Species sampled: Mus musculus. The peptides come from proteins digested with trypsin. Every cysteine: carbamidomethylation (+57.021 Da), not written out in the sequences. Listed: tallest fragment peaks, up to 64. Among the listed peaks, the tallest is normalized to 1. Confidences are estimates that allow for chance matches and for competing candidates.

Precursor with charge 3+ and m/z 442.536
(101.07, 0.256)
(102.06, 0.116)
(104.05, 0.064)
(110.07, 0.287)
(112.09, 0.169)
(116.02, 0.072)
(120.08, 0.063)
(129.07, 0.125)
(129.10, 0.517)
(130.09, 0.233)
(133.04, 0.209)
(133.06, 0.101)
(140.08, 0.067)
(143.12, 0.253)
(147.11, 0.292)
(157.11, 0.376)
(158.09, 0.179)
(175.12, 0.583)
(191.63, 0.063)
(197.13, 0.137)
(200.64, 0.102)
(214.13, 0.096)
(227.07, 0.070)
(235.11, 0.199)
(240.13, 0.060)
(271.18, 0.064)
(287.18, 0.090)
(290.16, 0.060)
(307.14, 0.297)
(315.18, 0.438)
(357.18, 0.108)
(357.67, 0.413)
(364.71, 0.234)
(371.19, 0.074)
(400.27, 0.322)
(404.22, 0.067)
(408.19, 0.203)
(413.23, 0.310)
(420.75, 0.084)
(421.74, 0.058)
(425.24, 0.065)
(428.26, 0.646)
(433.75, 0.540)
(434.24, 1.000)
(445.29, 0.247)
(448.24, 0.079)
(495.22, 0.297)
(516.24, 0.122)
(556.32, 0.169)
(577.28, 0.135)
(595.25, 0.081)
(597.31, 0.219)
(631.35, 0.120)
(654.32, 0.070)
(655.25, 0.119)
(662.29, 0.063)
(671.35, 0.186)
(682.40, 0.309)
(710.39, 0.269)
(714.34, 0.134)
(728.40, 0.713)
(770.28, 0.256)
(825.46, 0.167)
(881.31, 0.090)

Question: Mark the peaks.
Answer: y1+ +K = 147.11 | y2+ +C = 307.14 | y3+ +T = 408.19 | y4+ +S = 495.22 | y5+ +C = 655.25 | y6+ +D = 770.28 | b2+ +RG = 214.13 | b3+ +T = 315.18 | b3++ = 158.09 | b4+ +I = 428.26 | b5+ +Q = 556.32 | b6+ +D = 671.35 | y1-H2O+ = 129.10 | y1-NH3+ = 130.09 | y7-NH3+ = 881.31 | b6-NH3+ = 654.32 | a3+ = 287.18 | a4+ = 400.27 | internal IQD = 357.18 | immonium Q = 101.07 | immonium R-NH3 = 112.09 | immonium C(cam) = 133.04

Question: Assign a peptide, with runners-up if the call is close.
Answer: RGTIQDCSTCK
How sure: 99%
Alternatives: nothing close

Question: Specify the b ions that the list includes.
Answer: b2, b3, b4, b5 and b6.

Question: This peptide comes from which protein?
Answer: Integrin alpha-1 (Itga1, Q3V3R4), residues 1056 to 1066.

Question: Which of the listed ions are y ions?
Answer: y1, y2, y3, y4, y5 and y6.

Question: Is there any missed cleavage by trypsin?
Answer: 1 missed, following R1.